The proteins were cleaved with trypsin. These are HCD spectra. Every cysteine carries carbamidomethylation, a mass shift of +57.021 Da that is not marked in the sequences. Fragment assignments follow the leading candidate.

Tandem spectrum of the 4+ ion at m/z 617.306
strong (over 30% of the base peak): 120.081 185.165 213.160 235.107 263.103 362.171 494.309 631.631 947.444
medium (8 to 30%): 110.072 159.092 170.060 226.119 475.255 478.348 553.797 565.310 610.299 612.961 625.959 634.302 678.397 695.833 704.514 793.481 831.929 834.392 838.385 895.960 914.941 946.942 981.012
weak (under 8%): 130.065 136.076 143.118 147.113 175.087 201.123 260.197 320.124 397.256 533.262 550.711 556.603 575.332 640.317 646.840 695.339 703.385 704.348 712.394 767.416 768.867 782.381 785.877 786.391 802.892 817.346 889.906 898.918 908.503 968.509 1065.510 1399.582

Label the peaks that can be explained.
110.072 [imm. H]; 120.081 [imm. F]; 147.113 [y1]; 159.092 [imm. W]; 185.165 [int VL-CO]; 213.160 [int VL]; 226.119 [int PQ]; 235.107 [a2]; 260.197 [y2]; 263.103 [b2]; 362.171 [b3]; 397.256 [y3]; 475.255 [b4]; 494.309 [y4]; 631.631 [y15+++]; 768.867 [y12++]; 834.392 [y13++]; 889.906 [y14-NH3++]; 908.503 [y7]; 914.941 [y15-CH4SO++]; 946.942 [y15++]; 947.444 [y15++ isotope]

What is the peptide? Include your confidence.
DFVLVPQMSQHM[Oxidation]EDWIPHLK
ID confidence: 95%